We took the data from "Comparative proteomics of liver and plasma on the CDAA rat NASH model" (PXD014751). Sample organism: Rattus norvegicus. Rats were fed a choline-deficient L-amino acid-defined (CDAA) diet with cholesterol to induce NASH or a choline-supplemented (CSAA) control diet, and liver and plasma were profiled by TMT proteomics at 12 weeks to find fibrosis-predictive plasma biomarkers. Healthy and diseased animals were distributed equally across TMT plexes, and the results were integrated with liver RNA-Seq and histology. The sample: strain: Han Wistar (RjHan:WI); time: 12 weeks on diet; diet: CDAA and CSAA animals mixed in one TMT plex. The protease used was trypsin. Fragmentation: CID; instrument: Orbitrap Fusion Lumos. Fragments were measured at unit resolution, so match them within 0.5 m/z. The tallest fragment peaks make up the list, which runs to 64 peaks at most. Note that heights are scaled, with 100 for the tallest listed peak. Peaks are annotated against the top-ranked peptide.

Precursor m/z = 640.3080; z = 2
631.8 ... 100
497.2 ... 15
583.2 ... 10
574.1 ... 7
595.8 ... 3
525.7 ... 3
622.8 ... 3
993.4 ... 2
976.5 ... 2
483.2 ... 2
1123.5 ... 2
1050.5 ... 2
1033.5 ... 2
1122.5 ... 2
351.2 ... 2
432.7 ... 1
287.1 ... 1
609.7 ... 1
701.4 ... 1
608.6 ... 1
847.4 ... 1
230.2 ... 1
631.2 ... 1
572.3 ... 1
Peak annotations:
230.2,y2
287.1,y3
572.3,b3
701.4,b4
1050.5,b7
525.7,b7^2+
847.4,b5-NH3
1033.5,b7-NH3
497.2,y8^2+ or b6^2+
Matches:
- (tmt)-GREEYEGPN	90%
- (tmt)-RGEEYEGPN	10%
Two adjacent residues could be the other way round.
Chemical formula: C51[13C]4H83N14[15N]O20
Theoretical neutral mass: 1278.6043 Da
Explained intensity: 17%
Cleavages seen: 4 of 8
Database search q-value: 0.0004
Organism: Rattus norvegicus
Observed mass: 1278.601 Da
Residues whose order the peaks leave open: G1-E3, Y5-E6, P8-N9